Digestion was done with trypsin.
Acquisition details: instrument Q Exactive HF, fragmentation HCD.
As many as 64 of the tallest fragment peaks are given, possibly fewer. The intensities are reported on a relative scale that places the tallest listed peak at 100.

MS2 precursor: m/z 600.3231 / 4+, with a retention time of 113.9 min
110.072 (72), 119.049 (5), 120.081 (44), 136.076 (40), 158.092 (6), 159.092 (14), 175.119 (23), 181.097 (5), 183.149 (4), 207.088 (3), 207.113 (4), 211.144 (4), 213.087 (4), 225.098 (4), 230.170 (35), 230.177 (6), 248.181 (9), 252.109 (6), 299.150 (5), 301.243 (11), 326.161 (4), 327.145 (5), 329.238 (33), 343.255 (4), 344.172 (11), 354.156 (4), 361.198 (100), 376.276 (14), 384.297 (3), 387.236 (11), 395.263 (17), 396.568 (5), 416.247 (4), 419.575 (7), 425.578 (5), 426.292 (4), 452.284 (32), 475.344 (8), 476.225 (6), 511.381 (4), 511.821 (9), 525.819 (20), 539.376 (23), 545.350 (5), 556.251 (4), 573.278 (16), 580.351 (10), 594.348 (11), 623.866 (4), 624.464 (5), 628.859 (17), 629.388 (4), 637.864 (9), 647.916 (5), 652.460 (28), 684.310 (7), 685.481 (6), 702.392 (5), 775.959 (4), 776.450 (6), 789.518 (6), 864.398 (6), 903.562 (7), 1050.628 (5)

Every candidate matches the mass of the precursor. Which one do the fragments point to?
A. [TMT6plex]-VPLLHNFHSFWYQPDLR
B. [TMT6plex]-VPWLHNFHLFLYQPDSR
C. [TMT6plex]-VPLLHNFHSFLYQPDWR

Result: C, [TMT6plex]-VPLLHNFHSFLYQPDWR.

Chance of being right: 99%
Ion assignments:
110.072 → H immonium
120.081 → F immonium
136.076 → Y immonium
158.092 → y1-NH3
159.092 → W immonium
175.119 → y1
183.149 → internal PL-CO
207.088 → internal HS-H2O
211.144 → internal PL
213.087 → internal PD
225.098 → internal HS
230.170 → tag ion
252.109 → internal HN
301.243 → a1
329.238 → b1
344.172 → y2-NH3
361.198 → y2
395.263 → b5 2+
396.568 → b8 3+
425.578 → b9 3+
426.292 → b2
452.284 → b6 2+
476.225 → y3
511.381 → a3
525.819 → b7 2+
539.376 → b3
556.251 → y4-NH3
573.278 → y4
594.348 → b8 2+
624.464 → a4
628.859 → b9-H2O 2+
637.864 → b9 2+
652.460 → b4
684.310 → y5-NH3
702.392 → b10-H2O 2+
789.518 → b5
864.398 → y6
903.562 → b6
1050.628 → b7